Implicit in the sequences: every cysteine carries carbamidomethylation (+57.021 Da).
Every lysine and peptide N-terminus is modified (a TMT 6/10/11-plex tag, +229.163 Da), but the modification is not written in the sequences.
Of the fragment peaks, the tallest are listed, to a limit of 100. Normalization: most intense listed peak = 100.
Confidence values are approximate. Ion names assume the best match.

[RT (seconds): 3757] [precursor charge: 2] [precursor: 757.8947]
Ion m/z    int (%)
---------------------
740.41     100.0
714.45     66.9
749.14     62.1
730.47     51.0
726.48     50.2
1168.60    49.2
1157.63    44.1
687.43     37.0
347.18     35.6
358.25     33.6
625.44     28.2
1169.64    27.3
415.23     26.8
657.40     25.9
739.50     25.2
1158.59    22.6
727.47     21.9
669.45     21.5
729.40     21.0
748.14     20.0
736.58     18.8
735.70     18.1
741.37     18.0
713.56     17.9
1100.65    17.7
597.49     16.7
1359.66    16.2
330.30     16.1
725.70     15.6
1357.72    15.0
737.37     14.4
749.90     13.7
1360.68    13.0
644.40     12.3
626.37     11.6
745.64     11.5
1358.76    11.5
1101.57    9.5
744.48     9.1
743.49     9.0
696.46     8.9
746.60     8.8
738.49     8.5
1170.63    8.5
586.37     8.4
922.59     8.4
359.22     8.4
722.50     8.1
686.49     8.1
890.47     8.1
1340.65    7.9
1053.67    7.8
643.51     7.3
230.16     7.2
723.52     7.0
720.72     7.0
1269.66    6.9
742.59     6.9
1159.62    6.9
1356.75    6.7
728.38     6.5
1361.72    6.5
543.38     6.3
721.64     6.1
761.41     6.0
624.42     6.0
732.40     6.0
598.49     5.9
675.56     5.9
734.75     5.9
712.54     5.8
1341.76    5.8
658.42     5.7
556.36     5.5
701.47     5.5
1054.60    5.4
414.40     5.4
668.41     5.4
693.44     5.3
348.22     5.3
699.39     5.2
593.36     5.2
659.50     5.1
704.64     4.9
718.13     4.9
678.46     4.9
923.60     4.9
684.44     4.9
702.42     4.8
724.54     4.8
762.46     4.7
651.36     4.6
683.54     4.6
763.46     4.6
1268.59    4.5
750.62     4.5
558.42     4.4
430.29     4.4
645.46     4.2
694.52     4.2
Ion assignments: 347.18 y3 | 593.36 y5 | 761.41 y7 | 890.47 y8 | 1100.65 y10 | 1157.63 y11 | 358.25 b1 | 415.23 b2 | 625.44 b4 | 922.59 b7 | 1053.67 b8 | 1168.60 b9 | 1269.66 b10 | 1340.65 b11 | 736.58 b5-H2O | 330.30 a1 | 597.49 a4 | 726.48 a5 | 749.14 p-H2O^2 | 359.22 b1 13C | 626.37 b4 13C | 923.60 b7 13C | 1054.60 b8 13C | 1101.57 y10 13C | 1158.59 y11 13C | 1169.64 b9 13C | 1341.76 b11 13C
Call: QGPLEPAMDTAR (confidence 0.99)
Modifications: only the fixed ones
Elemental formula: C61[13C]4H108N17[15N]O21S
Theoretical neutral mass: 1513.7762 Da
Explained intensity: 38%
Backbone bonds with an ion: 9 of 11
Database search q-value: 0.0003
Precursor neutral mass: 1513.775 Da
Stretches of unproven order: P3-L4, P6-A7

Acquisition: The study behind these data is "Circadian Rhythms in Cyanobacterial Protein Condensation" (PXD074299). Species: Synechococcus elongatus PCC 7942 = FACHB-805. Sample details: strain: PCC 7942; time: dawn; extract: insoluble pellet fraction. The digestion used trypsin. Data were collected with CID fragmentation on Orbitrap Fusion Lumos. Fragments were measured at unit resolution, so match them within 0.5 m/z.